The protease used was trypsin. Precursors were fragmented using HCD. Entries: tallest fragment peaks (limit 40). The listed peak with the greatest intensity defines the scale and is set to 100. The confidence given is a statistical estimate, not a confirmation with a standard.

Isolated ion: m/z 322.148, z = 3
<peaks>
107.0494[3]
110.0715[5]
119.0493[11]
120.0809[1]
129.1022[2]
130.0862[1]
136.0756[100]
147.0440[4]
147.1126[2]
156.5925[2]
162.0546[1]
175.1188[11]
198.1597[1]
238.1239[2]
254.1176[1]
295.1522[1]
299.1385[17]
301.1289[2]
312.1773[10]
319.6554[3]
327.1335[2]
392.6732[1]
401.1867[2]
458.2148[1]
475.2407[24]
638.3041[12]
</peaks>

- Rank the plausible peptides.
  YYYYHR (confidence 0.98)

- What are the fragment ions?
  136.08 is Y immonium, 475.24 is y3, 299.14 is a2, 638.30 is y4, 175.12 is y1, 312.18 is y2, 110.07 is H immonium, 319.66 is y4^2, 327.13 is b2, 301.13 is int(YH), 238.12 is y3^2, 156.59 is y2^2, 401.19 is y5^2, 295.15 is y2-NH3, 458.21 is y3-NH3, 392.67 is y5-NH3^2